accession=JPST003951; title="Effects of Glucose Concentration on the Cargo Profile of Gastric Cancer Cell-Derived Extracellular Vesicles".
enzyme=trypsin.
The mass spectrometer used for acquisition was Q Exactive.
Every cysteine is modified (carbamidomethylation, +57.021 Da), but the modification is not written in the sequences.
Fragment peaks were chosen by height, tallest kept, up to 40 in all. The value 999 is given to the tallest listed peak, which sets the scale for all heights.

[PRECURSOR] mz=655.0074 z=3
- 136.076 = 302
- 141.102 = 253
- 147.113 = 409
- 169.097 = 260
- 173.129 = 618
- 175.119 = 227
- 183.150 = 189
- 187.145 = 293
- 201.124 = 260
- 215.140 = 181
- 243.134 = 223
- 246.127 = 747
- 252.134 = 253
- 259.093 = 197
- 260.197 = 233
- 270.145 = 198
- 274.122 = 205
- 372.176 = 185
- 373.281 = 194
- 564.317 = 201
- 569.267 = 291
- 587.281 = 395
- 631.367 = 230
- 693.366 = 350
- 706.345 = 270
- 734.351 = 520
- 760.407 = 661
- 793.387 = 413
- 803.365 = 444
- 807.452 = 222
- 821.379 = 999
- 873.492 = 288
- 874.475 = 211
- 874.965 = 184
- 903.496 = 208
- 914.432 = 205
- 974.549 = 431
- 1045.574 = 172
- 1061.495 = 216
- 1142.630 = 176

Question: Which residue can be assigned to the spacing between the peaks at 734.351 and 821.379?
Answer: That is a gap of 87.028, so it matches serine (S) (residue mass 87.032).

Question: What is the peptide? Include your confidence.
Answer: DRDVTFSPATIEEELIK
Estimated probability: 99%

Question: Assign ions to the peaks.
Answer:
* 141.102 = int(PA-CO)
* 147.113 = y1+
* 169.097 = int(PA)
* 173.129 = int(VT-CO)
* 187.145 = y3++
* 201.124 = int(VT)
* 215.140 = int(TI)
* 243.134 = int(IE)
* 252.134 = int(PAT-H2O)
* 259.093 = int(EE)
* 260.197 = y2+
* 270.145 = int(PAT)
* 372.176 = int(IEE)
* 373.281 = y3+
* 569.267 = b5-H2O+
* 587.281 = b5+
* 631.367 = y5+
* 734.351 = b6+
* 760.407 = y6+
* 793.387 = a7+
* 803.365 = b7-H2O+
* 821.379 = b7+
* 873.492 = y7+
* 974.549 = y8+
* 1045.574 = y9+
* 1142.630 = y10+